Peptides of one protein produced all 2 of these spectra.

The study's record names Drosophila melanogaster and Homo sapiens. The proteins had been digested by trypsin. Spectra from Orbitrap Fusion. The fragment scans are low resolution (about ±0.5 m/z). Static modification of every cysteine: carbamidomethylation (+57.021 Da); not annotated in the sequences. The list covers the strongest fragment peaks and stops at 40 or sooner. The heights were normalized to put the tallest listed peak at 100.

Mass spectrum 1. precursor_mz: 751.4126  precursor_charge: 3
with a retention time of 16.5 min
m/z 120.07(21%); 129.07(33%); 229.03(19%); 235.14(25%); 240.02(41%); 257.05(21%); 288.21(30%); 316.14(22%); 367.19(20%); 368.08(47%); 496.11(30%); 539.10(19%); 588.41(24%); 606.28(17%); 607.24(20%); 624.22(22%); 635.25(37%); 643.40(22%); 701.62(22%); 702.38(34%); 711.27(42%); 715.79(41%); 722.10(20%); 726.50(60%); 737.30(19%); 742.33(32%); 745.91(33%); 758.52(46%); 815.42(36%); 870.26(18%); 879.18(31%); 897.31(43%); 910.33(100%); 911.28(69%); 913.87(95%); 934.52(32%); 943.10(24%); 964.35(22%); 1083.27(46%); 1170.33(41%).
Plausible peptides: {"(pyro)-QQQQQILVQHKPAPTLQQR": "firm, 99%"}
Assigned peaks:
m/z 120.07(21%) <unknown>; 129.07(33%) <unknown>; 229.03(19%) <unknown>; 235.14(25%) <unknown>; 240.02(41%) <b2>; 257.05(21%) <unknown>; 288.21(30%) <unknown>; 316.14(22%) <unknown>; 367.19(20%) <unknown>; 368.08(47%) <b3>; 496.11(30%) <b4>; 539.10(19%) <b9^2>; 588.41(24%) <y10^2>; 606.28(17%) <b5-H2O>; 607.24(20%) <unknown>; 624.22(22%) <b5>; 635.25(37%) <unknown>; 643.40(22%) <y11-H2O^2>; 701.62(22%) <unknown>; 702.38(34%) <y12^2>; 711.27(42%) <b12-H2O^2>; 715.79(41%) <unknown>; 722.10(20%) <unknown>; 726.50(60%) <unknown>; 737.30(19%) <b6>; 742.33(32%) <y6>; 745.91(33%) <unknown>; 758.52(46%) <y13^2>; 815.42(36%) <y14^2>; 870.26(18%) <unknown>; 879.18(31%) <y15^2>; 897.31(43%) <unknown>; 910.33(100%) <y8>; 911.28(69%) <y8 M+1>; 913.87(95%) <unknown>; 934.52(32%) <unknown>; 943.10(24%) <y16^2>; 964.35(22%) <unknown>; 1083.27(46%) <unknown>; 1170.33(41%) <unknown>.

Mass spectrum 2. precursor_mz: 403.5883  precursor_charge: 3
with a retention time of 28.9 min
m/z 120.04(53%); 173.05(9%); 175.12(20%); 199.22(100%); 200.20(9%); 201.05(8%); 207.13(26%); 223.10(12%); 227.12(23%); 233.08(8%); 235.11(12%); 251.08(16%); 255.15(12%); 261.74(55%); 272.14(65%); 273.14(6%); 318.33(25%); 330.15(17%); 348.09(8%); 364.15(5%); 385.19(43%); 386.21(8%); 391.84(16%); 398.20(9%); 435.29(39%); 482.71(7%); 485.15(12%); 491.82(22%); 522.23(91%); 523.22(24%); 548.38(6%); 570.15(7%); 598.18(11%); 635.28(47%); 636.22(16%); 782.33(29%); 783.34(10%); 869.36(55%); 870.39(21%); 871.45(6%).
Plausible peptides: {"LLLSFLHIPR": "firm, 99%"}
Assigned peaks:
m/z 120.04(53%) <imm(F)>; 173.05(9%) <unknown>; 175.12(20%) <y1>; 199.22(100%) <a2>; 200.20(9%) <unknown>; 201.05(8%) <unknown>; 207.13(26%) <unknown>; 223.10(12%) <unknown>; 227.12(23%) <b2>; 233.08(8%) <unknown>; 235.11(12%) <unknown>; 251.08(16%) <unknown>; 255.15(12%) <y2-NH3>; 261.74(55%) <y6^3 or y4^2>; 272.14(65%) <y2>; 273.14(6%) <unknown>; 318.33(25%) <y5^2>; 330.15(17%) <unknown>; 348.09(8%) <unknown>; 364.15(5%) <unknown>; 385.19(43%) <y3>; 386.21(8%) <y3 M+1>; 391.84(16%) <y6^2>; 398.20(9%) <unknown>; 435.29(39%) <y7^2>; 482.71(7%) <y8-H2O^2>; 485.15(12%) <unknown>; 491.82(22%) <y8^2>; 522.23(91%) <y4>; 523.22(24%) <y4 M+1>; 548.38(6%) <y9^2>; 570.15(7%) <unknown>; 598.18(11%) <unknown>; 635.28(47%) <y5>; 636.22(16%) <y5 M+1>; 782.33(29%) <y6>; 783.34(10%) <y6 M+1>; 869.36(55%) <y7>; 870.39(21%) <y7 M+1>; 871.45(6%) <unknown>.

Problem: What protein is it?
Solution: Negative elongation factor A (Nelf-A, Q86NP2, Drosophila melanogaster).

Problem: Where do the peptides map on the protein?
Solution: LLLSFLHIPR (56-65), QQQQQILVQHKPAPTLQQR (1080-1098).

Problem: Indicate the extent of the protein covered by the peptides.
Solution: The protein has 1251 residues and they cover 29 of them (2%).